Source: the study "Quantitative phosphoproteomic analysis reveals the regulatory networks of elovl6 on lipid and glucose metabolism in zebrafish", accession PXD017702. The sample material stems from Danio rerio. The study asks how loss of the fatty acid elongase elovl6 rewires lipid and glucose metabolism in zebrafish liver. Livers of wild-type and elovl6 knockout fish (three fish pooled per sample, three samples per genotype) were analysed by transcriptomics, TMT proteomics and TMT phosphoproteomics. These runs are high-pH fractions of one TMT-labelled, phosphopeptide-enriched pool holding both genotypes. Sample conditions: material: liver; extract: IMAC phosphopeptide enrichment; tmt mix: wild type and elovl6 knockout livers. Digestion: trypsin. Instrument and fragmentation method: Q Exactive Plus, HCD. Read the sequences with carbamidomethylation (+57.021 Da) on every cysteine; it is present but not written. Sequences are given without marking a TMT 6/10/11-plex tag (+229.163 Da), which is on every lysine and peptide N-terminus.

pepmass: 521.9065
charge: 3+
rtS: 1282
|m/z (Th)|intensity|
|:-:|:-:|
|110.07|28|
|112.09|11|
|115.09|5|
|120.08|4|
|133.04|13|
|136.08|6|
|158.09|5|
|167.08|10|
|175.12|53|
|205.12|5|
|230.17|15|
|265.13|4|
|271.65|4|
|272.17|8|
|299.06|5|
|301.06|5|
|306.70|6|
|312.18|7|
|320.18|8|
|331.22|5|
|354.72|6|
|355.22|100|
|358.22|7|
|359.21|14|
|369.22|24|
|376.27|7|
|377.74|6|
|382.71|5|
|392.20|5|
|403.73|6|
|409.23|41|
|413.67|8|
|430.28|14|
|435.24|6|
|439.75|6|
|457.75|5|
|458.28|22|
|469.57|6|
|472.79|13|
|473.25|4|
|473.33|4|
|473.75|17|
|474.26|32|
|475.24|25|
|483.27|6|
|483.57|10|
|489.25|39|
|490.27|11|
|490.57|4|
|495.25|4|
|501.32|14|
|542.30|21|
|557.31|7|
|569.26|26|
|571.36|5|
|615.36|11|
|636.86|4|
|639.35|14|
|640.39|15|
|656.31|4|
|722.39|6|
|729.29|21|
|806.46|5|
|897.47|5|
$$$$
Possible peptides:
  EVLS(ph)PCCPHR [99%]
Calculated mass: 1562.6938 Da
Mass error: +2.5 ppm
Matched intensity: 44%
Cleavages seen: 9 of 9
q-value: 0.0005
Taxon: Danio rerio
Ion assignments: 110.07 [immonium H]; 112.09 [immonium R-NH3]; 133.04 [immonium C(cam)]; 158.09 [y1-NH3]; 175.12 [y1]; 205.12 [y3(2+)]; 230.17 [tag ion]; 312.18 [y2]; 331.22 [a1]; 359.21 [b1]; 392.20 [y3-NH3]; 409.23 [y3]; 413.67 [y6(2+)]; 430.28 [a2]; 458.28 [b2]; 489.25 [p-H3PO4(3+)]; 569.26 [y4]; 571.36 [b3]; 640.39 [b4-H3PO4]; 729.29 [y5]; 897.47 [b6-H3PO4]